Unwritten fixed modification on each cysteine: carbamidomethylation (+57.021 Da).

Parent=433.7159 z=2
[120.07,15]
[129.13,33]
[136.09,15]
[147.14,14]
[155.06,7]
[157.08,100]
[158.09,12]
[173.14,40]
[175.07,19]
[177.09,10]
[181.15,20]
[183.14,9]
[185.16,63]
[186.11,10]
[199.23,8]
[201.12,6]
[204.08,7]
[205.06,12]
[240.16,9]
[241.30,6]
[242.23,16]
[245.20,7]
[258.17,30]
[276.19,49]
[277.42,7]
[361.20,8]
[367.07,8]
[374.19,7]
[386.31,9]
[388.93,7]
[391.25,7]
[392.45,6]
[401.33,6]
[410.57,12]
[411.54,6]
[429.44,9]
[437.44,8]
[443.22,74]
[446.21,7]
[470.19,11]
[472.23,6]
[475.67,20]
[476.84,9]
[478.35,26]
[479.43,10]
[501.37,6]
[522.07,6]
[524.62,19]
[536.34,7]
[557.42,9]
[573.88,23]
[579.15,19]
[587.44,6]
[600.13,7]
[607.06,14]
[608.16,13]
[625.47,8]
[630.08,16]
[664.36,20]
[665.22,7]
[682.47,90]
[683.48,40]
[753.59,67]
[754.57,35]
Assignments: 147.14 (y1); 276.19 (y2); 391.25 (y3); 478.35 (y4); 625.47 (y5); 682.47 (y6); 753.59 (y7); 185.16 (b2); 242.23 (b3); 129.13 (y1-H2O); 258.17 (y2-H2O); 374.19 (y3-NH3); 664.36 (y6-H2O); 157.08 (a2); 120.07 (imm(F)); 479.43 (y4 13C); 665.22 (y6-H2O 13C); 683.48 (y6 13C); 754.57 (y7 13C)
Leading candidate: IAGFSDEK (almost certain)
Formula: C38H59N9O14
Theoretical neutral mass: 865.4181 Da
Precursor error: -1.0 ppm
Intensity explained: 53%
Bond coverage: 7 of 7
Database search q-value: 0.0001
Taxon: Methylorubrum extorquens
Order not fixed by the main ion series: none

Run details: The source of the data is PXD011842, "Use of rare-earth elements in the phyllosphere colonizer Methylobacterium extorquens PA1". This one is from Methylorubrum extorquens PA1. Conditions of this sample: strain: PA1; material: bacterial cells. Proteins were digested with trypsin. Acquired on Orbitrap Fusion with HCD. Fragments were measured at unit resolution, so match them within 0.5 m/z.